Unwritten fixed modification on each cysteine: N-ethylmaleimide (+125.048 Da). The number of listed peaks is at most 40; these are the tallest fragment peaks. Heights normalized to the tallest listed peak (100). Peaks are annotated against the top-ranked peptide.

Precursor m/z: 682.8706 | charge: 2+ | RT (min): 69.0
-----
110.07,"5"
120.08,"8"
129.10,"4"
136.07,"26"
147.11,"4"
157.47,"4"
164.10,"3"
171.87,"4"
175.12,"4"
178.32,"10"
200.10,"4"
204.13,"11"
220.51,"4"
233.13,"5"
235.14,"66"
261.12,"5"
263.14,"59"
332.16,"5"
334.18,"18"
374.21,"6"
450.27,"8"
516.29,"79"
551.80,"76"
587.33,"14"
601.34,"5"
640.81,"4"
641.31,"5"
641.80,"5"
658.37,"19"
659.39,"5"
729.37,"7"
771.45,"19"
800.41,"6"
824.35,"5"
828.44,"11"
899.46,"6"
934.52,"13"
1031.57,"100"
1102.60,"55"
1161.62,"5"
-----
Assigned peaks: [(147.11, "y1 +K"), (204.13, "y2 +G"), (450.27, "y4 +FV"), (587.33, "y5 +H"), (658.37, "y6 +A"), (771.45, "y7 +L"), (934.52, "y8 +Y"), (1031.57, "y9 +P"), (516.29, "y9++"), (1102.60, "y10 +A"), (551.80, "y10++"), (601.34, "y11++ +V"), (263.14, "b2 +YV"), (334.18, "b3 +A"), (1161.62, "b10"), (129.10, "y1-H2O"), (235.14, "a2"), (233.13, "int. PY-CO"), (261.12, "int. PY"), (332.16, "int. APY"), (374.21, "int. PYL"), (729.37, "int. PYLAHF"), (110.07, "imm H"), (120.08, "imm F"), (136.07, "imm Y")]
Rank 1: YVAPYLAHFVGK [very high, 99%]
Elemental formula: C68H97N15O15
Mass error: -1.6 ppm
Explained intensity: 89%
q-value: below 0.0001
Precursor neutral mass: 1363.727 Da
Termini: one end was not made by the enzyme
Order not fixed by the main ion series: F9-V10

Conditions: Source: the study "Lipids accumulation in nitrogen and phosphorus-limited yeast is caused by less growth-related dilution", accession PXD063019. The study covers Yarrowia lipolytica and Rhodotorula toruloides. Sample details: strain: IFO0880; material: cells; method: label-free data-dependent acquisition, Orbitrap Fusion Lumos. Proteins were digested with trypsin. How were the ions fragmented? By HCD.